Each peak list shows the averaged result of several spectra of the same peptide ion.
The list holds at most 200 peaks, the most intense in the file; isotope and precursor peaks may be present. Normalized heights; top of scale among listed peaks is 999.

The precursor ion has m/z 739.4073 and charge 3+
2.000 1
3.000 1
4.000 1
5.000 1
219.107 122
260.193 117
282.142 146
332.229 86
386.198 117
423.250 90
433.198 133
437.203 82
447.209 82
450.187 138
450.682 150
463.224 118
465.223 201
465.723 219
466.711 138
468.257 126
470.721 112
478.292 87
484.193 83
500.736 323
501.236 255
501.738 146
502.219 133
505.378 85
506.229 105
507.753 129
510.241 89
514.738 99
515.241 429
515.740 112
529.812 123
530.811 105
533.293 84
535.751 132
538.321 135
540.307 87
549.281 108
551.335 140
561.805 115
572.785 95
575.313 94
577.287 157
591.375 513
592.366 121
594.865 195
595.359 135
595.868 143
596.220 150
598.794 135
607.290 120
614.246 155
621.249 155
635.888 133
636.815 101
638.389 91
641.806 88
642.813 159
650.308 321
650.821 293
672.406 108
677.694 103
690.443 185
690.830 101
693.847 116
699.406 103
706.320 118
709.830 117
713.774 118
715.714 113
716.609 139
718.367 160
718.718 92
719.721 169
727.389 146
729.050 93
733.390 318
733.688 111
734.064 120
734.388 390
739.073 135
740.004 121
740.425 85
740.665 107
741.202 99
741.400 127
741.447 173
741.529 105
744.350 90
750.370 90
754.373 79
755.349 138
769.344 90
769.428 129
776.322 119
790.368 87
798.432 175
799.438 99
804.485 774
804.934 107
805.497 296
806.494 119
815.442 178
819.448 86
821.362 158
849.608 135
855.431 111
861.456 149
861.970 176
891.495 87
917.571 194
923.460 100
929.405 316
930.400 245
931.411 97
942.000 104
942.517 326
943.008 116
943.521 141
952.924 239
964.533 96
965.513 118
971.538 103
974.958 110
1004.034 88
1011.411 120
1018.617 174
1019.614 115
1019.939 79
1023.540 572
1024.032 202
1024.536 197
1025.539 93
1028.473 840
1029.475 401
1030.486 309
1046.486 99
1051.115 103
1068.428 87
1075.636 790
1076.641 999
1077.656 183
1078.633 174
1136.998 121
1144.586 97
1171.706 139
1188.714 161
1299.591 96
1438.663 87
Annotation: 260.193 y2, 478.292 y4, 591.375 y5, 690.443 y6, 804.485 y7, 917.571 y8, 1018.617 y9, 1075.636 y10, 538.321 y10²⁺, 1188.714 y11, 594.865 y11²⁺, 891.495 y16²⁺, 942.000 y17²⁺, 1023.540 y18²⁺, 715.714 y19³⁺, 929.405 b8, 1028.473 b9, 514.738 b9²⁺, 1299.591 b12, 650.308 b12²⁺, 529.812 y10-NH3²⁺, 1171.706 y11-NH3, 635.888 y12-NH3²⁺, 506.229 b9-NH3²⁺, 641.806 b12-NH3²⁺, 755.349 b14-NH3²⁺, 733.390 parent-H2O³⁺, 386.198 internal-GTLN, 595.359 y11²⁺ 13C, 595.868 y11²⁺ 13C2, 650.821 b12²⁺ 13C, 805.497 y7 13C, 806.494 y7 13C2, 930.400 b8 13C, 931.411 b8 13C2, 1019.614 y9 13C, 1024.032 y18²⁺ 13C, 1024.536 y18²⁺ 13C2, 1029.475 b9 13C, 1030.486 b9 13C2, 1076.641 y10 13C, 1077.656 y10 13C2
First choice: AVYTQHN(deam)NVIGTLNVLFAIK
Match probability: 45%
Competing matches: AVYTQHNN(deam)VIGTLNVLFAIK - 35%; AVYTQ(deam)HNNVIGTLNVLFAIK - 15%
The doubt is over which residue is modified.

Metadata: In terms of species, the sample is from Zea mays. Fragmentation: CID.